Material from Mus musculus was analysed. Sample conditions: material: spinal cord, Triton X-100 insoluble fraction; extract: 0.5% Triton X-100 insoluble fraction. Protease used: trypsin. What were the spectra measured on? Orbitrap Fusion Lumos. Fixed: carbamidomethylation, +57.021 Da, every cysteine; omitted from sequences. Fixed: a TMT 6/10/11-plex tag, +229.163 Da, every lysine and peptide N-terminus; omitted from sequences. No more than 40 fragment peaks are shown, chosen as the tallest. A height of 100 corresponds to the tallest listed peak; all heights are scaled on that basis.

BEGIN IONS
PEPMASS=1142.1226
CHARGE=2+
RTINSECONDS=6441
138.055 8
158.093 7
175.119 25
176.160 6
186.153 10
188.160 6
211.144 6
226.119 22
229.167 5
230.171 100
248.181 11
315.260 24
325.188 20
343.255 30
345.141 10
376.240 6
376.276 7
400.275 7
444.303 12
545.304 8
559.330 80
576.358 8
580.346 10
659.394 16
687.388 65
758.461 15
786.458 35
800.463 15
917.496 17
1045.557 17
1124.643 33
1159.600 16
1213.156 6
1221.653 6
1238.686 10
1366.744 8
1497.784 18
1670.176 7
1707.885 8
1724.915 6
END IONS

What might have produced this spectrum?
LTDQVMQNPQVLAALQER
Est. probability: 95%

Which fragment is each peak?
y1-NH3+ = 158.093, y1+ = 175.119, internal PQ = 226.119, tag ion = 230.171, a1+ = 315.260, internal PQV = 325.188, b1+ = 343.255, internal TDQ = 345.141, b2+ = 444.303, y4+ = 545.304, b3+ = 559.330, internal PQVLAA = 580.346, a4+ = 659.394, b4+ = 687.388, a5+ = 758.461, b5+ = 786.458, y7+ = 800.463, b6+ = 917.496, b7+ = 1045.557, y10+ = 1124.643, b8+ = 1159.600, y11-NH3+ = 1221.653, y11+ = 1238.686, y12+ = 1366.744, y13+ = 1497.784, y15-NH3+ = 1707.885, y15+ = 1724.915

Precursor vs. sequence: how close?
The deviation from the calculated m/z of 1142.1201 is +2.2 ppm.

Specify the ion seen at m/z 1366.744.
The ion y12+ accounts for m/z 1366.744: the last 12 residues (QNPQVLAALQER), charge 1+.

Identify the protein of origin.
Nucleosome assembly protein 1-like 4 (Nap1l4, Q78ZA7), residues 27 to 44.